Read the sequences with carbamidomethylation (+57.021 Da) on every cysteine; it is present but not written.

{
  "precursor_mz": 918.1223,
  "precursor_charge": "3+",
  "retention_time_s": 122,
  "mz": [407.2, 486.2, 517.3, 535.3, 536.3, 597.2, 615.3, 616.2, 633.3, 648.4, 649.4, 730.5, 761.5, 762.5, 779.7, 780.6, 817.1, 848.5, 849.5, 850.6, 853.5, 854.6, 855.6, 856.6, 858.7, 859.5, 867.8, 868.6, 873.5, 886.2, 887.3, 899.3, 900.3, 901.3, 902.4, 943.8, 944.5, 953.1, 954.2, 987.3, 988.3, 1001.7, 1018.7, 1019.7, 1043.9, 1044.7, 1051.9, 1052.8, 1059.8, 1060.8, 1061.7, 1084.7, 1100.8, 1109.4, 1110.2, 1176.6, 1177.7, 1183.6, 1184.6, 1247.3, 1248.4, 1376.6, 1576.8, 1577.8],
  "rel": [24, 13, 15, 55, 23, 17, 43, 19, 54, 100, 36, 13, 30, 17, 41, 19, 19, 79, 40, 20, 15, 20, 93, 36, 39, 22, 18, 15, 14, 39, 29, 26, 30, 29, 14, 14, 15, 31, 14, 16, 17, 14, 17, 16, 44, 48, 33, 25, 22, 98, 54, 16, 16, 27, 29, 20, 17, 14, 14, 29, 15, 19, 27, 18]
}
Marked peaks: y3+ = 407.2, b5-H2O+ = 486.2, y4-H2O+ = 517.3, y4+ = 535.3, y4+ isotope = 536.3, b6-H2O+ or b12++ = 615.3, b6+ = 633.3, y5+ = 648.4, y5+ isotope = 649.4, b14-H2O++ or b7+ = 730.5, y6+ = 761.5, y7+ = 848.5, y7+ isotope = 849.5, b17++ or y16-H2O++ = 867.8, b19++ = 953.1, y9+ = 1018.7, y20++ = 1060.8, b22-H2O++ = 1100.8, y11+ = 1176.6, y11+ isotope = 1177.7, b24++ = 1247.3, b13+ = 1376.6, b15+ = 1576.8, b15+ isotope = 1577.8
Candidate: EASTDEPGVN(+0.98)DLFTVGTVASILQM(+15.99)LK (90%)
Elemental formula: C119H194N28O44S | Monoisotopic mass: 2751.3524 Da | Mass error: -2.7 ppm | Backbone bonds with an ion: 10 of 25 | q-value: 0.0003 | Precursor neutral mass: 2751.345 Da

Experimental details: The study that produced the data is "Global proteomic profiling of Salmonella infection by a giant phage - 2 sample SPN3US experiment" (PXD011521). Proteins were cut into peptides with trypsin. Recorded on LTQ Orbitrap Velos. Fragments were measured at unit resolution, so match them within 0.5 m/z.